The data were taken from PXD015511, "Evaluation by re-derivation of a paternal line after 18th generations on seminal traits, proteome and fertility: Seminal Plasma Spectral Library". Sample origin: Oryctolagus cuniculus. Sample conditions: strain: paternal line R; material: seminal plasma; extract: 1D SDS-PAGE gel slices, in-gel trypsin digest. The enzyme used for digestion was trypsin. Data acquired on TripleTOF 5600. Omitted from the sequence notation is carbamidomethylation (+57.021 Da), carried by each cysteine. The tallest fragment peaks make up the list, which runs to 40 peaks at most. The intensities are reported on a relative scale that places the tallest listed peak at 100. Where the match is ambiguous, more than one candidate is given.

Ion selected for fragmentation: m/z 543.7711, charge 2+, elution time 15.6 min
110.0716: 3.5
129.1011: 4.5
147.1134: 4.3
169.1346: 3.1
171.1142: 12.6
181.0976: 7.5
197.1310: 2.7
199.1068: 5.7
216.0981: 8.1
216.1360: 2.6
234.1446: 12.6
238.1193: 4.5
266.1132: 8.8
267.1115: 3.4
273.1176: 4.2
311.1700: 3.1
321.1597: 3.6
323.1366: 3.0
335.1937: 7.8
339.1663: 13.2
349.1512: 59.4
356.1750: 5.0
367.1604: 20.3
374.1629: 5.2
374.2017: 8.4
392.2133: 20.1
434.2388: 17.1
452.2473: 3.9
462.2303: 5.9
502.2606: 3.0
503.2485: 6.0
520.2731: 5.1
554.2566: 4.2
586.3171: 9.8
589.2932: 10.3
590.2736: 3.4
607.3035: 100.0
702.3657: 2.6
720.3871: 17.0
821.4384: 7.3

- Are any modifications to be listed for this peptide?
  Yes. The peptide carries the following: cyclisation to pyroglutamate on the N-terminus.

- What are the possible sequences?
  (-17.03)-QGPTISQGTSK (0.90)

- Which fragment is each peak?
  129.1011 y1-H2O, 147.1134 y1, 171.1142 internal PT-CO, 181.0976 internal PT-H2O, 199.1068 internal PT, 216.0981 internal SQ, 216.1360 y2-H2O, 234.1446 y2, 238.1193 a3, 266.1132 b3, 273.1176 internal SQG, 335.1937 y3, 339.1663 a4, 349.1512 b4-H2O, 367.1604 b4, 374.2017 y4-H2O, 392.2133 y4, 462.2303 b5-H2O, 502.2606 y5-H2O, 503.2485 y5-NH3, 520.2731 y5, 589.2932 y6-H2O, 590.2736 y6-NH3, 607.3035 y6, 720.3871 y7, 821.4384 y8

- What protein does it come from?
  Uncharacterized protein (U3KPB9), residues 301 to 311.

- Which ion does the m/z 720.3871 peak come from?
  The peak at m/z 720.3871 belongs to y7, i.e. the last 7 residues (ISQGTSK), charge 1+.

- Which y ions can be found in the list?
  y1, y2, y3, y4, y5, y6, y7 and y8.

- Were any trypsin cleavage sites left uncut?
  The peptide contains none.